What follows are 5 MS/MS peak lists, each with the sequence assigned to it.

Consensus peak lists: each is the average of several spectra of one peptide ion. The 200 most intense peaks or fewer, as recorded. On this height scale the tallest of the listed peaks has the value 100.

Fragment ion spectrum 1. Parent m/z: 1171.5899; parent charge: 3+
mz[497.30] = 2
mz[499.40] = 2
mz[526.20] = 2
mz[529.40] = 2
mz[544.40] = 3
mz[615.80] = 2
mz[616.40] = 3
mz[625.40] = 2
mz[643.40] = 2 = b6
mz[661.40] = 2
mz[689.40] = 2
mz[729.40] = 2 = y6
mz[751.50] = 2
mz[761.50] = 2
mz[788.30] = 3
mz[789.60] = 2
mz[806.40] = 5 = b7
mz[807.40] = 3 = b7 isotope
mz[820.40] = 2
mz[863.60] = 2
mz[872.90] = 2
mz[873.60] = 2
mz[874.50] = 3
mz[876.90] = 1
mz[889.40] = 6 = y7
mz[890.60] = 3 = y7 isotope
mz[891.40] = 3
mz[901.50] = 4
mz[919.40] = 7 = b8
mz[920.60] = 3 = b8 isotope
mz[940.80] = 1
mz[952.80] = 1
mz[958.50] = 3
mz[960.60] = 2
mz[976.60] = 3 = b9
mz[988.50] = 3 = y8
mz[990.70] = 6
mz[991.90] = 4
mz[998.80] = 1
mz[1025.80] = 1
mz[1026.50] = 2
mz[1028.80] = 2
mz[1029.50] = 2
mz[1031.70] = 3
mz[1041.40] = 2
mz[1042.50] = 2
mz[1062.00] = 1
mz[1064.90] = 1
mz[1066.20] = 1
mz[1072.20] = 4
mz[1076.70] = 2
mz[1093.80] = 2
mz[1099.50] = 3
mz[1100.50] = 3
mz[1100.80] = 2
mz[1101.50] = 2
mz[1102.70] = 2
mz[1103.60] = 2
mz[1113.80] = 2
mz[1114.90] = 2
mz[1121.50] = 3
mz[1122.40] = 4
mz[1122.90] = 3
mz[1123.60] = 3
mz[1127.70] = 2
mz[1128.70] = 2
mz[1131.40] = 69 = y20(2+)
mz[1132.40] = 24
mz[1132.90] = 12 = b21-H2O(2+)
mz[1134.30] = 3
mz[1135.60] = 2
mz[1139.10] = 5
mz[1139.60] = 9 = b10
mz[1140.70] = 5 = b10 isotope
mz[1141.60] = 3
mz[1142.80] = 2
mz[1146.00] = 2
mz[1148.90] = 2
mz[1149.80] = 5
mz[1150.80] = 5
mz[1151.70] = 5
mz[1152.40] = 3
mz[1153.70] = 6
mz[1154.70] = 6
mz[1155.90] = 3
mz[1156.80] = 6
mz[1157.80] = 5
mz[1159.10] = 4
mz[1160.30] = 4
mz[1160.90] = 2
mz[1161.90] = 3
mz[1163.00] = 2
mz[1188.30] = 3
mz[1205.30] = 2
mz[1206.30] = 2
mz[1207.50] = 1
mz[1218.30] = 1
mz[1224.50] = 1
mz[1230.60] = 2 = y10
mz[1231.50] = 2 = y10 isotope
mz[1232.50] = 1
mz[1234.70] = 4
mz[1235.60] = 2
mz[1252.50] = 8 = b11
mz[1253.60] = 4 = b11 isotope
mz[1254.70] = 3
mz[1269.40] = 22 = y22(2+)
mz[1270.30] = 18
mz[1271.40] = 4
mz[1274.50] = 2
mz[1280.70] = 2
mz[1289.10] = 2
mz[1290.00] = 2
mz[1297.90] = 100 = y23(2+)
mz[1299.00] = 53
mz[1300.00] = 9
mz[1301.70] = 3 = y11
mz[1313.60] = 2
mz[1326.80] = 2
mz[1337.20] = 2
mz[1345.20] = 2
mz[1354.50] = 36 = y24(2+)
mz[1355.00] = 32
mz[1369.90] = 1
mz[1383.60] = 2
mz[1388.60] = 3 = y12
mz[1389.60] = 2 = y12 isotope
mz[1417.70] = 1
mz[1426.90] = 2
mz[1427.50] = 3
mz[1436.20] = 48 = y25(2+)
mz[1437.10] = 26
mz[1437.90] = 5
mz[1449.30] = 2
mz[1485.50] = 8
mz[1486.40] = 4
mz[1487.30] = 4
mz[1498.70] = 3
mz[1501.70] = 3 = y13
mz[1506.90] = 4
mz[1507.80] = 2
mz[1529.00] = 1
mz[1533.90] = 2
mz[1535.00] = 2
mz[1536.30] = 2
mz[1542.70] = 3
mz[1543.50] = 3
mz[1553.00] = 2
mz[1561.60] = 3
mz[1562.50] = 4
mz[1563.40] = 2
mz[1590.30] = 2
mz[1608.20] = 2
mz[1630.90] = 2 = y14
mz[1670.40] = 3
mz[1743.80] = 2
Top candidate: LGEEDVYIGYLPLAHVLELSAELVC(cam)LSHGC(cam)R (0.99)

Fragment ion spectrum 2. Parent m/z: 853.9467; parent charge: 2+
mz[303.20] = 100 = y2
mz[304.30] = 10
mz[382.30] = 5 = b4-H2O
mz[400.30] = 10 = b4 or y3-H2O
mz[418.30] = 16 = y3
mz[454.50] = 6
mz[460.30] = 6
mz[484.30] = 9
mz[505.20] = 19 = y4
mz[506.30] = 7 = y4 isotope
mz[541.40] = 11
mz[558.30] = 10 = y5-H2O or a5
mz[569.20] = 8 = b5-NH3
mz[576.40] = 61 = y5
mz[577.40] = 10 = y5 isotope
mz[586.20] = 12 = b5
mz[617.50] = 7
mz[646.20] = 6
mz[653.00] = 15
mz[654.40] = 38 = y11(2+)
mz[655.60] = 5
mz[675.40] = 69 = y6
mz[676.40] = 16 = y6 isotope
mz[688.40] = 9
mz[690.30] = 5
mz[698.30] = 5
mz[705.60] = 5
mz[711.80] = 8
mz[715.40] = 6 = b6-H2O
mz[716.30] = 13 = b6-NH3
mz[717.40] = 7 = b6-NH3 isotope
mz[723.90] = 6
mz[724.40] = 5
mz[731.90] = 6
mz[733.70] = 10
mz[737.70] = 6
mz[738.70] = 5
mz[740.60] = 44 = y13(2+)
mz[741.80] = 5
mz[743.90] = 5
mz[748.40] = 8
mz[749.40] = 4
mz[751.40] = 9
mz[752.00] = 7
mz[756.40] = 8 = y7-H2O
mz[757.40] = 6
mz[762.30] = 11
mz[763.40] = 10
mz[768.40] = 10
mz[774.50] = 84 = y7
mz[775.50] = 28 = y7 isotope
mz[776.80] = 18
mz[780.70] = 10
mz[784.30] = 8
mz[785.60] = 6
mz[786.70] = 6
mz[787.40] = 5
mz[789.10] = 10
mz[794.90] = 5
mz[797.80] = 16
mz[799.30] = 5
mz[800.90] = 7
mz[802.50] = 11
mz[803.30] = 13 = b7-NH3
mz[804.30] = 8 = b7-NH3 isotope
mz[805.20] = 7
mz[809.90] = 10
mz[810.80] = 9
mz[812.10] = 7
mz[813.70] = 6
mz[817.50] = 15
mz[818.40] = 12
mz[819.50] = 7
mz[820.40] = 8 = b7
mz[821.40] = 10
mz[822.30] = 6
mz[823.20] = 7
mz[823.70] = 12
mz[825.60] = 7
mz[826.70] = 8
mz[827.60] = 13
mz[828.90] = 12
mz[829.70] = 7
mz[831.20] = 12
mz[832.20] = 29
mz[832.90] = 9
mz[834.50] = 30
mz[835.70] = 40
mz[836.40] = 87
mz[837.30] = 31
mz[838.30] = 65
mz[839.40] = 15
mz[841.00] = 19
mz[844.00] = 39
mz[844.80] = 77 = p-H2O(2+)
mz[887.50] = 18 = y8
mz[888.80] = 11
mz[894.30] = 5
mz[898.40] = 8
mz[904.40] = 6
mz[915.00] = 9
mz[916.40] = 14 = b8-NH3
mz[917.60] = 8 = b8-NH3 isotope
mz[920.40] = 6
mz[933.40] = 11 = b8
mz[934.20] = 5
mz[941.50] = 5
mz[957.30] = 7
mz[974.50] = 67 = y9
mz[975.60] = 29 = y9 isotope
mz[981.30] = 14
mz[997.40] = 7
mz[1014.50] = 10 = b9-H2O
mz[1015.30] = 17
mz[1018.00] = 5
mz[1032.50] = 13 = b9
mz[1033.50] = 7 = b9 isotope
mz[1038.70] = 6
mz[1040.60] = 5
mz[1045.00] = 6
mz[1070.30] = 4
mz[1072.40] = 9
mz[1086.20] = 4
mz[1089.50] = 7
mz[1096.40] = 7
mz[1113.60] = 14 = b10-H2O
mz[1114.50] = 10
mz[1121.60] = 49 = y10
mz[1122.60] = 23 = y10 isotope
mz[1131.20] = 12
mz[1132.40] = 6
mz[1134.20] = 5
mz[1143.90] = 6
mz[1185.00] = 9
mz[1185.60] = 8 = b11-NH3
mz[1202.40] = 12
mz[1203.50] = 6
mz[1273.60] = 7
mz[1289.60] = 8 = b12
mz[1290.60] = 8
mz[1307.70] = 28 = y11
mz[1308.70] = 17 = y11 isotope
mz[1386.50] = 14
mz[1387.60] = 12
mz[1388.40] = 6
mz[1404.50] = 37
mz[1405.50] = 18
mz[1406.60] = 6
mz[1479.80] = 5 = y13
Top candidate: LNGDWFSIVVASDKR (0.99)

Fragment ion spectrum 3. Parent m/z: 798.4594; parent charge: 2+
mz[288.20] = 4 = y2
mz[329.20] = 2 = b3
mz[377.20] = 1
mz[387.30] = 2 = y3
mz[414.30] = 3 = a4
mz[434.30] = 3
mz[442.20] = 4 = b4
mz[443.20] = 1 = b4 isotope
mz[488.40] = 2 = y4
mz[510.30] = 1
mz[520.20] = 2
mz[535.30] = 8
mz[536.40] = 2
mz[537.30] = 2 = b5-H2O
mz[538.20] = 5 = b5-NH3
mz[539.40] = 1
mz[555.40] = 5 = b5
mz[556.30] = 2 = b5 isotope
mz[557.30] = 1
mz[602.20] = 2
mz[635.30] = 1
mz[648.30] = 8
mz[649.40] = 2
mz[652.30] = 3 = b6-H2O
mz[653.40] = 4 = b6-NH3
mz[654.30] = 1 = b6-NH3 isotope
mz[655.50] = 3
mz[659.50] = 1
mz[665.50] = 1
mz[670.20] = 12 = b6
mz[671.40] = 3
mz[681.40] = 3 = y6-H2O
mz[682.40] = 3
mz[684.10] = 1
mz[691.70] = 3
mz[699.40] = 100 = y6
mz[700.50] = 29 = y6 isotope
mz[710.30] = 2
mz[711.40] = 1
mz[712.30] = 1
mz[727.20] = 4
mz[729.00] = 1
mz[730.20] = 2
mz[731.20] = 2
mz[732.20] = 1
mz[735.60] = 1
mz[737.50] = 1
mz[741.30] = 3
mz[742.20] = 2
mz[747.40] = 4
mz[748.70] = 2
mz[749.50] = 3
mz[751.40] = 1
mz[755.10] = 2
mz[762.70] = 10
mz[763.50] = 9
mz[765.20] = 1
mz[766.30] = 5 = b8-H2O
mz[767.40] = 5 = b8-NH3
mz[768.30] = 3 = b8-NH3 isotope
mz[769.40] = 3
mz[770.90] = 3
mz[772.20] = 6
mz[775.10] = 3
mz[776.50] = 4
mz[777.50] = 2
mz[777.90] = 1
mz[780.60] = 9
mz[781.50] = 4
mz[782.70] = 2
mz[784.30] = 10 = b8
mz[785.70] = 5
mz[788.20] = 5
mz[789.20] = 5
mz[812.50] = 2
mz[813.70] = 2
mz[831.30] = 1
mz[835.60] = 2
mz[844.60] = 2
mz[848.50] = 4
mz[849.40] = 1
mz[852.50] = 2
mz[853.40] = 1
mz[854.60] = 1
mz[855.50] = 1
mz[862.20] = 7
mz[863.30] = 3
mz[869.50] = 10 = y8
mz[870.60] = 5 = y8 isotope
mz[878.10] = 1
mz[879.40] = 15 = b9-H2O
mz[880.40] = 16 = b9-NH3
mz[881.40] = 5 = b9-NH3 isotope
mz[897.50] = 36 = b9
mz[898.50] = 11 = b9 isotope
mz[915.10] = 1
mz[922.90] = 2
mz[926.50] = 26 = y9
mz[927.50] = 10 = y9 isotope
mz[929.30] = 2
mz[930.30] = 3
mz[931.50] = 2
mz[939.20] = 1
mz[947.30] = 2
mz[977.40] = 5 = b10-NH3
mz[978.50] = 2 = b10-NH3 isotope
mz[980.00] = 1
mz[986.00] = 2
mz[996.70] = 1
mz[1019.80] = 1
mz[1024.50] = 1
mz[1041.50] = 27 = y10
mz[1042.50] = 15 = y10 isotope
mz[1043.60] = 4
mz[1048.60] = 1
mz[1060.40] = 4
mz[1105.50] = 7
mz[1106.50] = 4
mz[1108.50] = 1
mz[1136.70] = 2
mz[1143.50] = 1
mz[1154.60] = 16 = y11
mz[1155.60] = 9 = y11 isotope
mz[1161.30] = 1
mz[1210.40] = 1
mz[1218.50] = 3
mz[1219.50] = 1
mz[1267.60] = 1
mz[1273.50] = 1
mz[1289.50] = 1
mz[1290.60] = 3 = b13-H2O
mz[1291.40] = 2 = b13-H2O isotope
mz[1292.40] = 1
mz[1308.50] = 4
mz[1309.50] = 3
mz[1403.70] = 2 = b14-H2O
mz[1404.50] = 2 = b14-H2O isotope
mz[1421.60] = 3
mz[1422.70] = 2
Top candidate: LTNILDGGLPNTVLR (0.99)

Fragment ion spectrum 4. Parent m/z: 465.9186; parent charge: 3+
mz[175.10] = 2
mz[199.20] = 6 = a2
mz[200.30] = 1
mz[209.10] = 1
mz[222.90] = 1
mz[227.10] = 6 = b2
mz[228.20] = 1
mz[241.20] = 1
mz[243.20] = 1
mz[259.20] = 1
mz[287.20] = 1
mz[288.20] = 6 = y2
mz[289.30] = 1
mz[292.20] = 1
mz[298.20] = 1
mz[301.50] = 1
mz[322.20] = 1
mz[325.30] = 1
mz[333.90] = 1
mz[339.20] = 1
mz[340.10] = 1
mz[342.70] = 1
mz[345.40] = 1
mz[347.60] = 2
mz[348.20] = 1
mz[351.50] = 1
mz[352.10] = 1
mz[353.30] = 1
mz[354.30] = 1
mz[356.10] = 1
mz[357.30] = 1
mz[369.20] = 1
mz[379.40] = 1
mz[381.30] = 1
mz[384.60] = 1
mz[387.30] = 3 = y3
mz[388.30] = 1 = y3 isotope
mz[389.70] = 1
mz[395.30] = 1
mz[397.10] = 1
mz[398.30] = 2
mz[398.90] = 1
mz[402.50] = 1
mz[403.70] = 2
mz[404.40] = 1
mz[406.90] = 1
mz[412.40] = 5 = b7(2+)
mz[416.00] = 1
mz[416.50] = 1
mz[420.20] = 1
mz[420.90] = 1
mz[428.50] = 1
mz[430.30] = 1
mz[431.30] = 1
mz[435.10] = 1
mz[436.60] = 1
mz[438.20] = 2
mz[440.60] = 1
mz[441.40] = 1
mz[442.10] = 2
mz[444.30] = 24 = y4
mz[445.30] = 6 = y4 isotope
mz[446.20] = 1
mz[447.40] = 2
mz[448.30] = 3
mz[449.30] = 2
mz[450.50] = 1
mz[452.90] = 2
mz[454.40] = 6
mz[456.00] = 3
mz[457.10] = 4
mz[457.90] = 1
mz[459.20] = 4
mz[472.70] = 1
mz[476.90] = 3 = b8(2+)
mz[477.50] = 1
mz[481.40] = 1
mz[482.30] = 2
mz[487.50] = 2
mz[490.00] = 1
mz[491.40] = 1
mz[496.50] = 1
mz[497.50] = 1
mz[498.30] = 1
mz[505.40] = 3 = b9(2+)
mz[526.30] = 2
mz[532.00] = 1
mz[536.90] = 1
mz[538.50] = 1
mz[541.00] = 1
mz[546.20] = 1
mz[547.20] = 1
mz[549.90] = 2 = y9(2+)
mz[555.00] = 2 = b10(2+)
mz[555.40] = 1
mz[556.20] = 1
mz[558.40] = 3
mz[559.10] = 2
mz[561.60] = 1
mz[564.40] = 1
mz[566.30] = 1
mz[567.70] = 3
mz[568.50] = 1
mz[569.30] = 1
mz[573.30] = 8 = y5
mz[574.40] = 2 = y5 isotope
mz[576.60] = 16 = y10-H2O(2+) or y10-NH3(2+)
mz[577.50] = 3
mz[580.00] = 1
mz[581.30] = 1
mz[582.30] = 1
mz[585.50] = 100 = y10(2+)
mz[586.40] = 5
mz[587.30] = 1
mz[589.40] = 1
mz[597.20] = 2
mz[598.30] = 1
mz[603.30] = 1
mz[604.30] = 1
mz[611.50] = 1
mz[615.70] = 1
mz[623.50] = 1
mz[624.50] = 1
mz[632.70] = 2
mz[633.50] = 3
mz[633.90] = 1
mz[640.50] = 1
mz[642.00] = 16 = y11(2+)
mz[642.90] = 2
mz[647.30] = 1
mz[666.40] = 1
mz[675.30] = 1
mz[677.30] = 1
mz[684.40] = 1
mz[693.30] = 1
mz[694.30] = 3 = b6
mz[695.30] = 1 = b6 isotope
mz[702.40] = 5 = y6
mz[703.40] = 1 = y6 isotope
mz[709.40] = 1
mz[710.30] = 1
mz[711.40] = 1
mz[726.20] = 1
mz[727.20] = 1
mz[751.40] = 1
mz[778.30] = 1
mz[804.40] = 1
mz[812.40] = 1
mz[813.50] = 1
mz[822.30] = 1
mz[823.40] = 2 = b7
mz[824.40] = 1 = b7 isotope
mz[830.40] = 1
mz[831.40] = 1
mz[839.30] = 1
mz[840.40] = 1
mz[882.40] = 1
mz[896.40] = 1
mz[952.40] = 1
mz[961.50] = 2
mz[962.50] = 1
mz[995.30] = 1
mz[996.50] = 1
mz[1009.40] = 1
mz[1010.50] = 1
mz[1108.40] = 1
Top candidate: LLAHMQEEGVIR (0.99)

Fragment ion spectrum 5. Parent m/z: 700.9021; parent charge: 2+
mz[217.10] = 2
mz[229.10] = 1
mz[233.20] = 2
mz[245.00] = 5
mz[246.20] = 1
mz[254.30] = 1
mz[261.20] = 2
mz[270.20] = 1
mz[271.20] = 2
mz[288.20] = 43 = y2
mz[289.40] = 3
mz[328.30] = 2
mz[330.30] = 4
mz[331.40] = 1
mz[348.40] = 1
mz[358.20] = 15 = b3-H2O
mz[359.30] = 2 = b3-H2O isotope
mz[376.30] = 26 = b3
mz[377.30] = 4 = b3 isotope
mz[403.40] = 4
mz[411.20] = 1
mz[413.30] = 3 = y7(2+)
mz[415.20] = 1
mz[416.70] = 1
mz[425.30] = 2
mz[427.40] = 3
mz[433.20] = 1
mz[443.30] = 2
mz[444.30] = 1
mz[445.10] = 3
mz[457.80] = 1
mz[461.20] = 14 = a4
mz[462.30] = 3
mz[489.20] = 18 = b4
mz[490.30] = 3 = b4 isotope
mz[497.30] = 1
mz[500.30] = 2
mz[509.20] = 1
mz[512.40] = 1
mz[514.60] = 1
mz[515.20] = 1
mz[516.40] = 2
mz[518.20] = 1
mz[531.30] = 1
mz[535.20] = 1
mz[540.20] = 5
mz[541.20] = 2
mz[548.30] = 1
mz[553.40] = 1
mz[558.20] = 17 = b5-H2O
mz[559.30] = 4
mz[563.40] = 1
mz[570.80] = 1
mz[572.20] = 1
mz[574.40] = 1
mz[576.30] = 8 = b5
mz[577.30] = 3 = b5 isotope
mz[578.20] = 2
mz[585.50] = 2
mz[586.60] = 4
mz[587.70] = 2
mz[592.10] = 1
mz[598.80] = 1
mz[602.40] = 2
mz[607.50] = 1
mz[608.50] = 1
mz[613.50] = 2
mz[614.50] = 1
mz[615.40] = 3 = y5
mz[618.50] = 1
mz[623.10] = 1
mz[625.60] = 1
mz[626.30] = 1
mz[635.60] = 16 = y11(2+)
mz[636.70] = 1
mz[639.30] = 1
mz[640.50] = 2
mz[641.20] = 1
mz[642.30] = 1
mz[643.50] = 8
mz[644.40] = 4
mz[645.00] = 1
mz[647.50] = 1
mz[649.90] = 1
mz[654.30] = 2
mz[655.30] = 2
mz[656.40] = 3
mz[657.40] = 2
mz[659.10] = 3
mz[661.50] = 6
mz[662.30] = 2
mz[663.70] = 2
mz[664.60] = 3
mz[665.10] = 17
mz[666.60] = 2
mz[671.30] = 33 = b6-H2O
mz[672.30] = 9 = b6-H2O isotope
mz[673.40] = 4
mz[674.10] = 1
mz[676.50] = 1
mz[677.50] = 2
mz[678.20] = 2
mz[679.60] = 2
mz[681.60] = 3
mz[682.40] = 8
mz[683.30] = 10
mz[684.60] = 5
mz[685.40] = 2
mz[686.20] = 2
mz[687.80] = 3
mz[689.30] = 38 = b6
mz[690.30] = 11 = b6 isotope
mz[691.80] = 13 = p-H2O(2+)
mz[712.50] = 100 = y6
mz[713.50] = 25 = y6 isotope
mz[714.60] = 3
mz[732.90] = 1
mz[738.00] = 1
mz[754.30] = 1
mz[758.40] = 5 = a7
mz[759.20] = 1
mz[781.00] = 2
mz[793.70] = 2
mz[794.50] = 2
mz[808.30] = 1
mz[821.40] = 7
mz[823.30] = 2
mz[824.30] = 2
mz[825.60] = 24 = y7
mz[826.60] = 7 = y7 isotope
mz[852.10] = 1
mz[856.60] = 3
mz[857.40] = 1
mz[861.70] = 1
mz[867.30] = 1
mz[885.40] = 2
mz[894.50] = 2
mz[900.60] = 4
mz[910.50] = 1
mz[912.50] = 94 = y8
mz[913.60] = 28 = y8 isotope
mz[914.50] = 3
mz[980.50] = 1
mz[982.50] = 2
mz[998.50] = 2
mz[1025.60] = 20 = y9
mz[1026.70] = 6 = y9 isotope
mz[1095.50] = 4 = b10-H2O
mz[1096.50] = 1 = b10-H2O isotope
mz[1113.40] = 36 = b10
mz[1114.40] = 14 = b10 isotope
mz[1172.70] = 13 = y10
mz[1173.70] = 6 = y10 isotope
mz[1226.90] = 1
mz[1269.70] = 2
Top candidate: MPFISIPVLDIR (0.99)

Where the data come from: The sample was prepared from Rattus norvegicus. Fragmentation mode: CID. Fragment m/z values are accurate only to about 0.5.